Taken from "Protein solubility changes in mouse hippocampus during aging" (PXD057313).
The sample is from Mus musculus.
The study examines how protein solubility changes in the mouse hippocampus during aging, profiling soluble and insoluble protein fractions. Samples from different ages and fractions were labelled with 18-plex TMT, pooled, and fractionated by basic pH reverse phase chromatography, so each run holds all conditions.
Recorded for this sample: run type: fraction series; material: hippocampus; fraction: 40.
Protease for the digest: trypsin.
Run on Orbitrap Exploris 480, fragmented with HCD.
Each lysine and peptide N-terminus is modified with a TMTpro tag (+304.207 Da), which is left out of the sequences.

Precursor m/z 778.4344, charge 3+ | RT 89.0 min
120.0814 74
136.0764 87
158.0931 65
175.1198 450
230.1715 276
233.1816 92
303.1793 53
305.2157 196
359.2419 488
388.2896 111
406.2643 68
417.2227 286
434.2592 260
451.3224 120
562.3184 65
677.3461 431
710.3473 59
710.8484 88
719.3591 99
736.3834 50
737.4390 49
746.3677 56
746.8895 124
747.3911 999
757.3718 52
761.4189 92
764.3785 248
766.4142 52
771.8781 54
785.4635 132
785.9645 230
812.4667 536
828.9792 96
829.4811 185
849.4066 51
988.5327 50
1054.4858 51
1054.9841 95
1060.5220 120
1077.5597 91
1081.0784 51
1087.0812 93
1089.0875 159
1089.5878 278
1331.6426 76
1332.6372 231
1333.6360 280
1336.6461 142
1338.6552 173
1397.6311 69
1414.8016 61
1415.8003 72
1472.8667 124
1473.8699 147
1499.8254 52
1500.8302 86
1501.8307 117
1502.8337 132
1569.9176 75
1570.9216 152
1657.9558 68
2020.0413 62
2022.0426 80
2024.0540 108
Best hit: EQDSPPMKPGALDAIR
Est. probability: 0.99
PTMs: only the fixed ones; Error: +4.6 ppm; Cleavages seen: 8 of 15; Protein: Reticulon-1 (Rtn1, Q8K0T0); Taxon: Mus musculus; Measured neutral mass: 2332.281 Da; Order taken from the database: P6-K8, P9-D13, A14-I15
Identified fragments: y1 (175.1198); y3 (359.2419); y8 (812.4667); y11 (1472.8667); y12 (1569.9176); y12++ (785.4635); y13++ (828.9792); b1 (434.2592); b2 (562.3184); b3 (677.3461); b4 (764.3785); b8++ (761.4189); y1-NH3 (158.0931); b4-H2O (746.3677); a1 (406.2643); a4 (736.3834); tag ion (305.2157); y12++ iso1 (785.9645); y13++ iso1 (829.4811); y11 iso1 (1473.8699)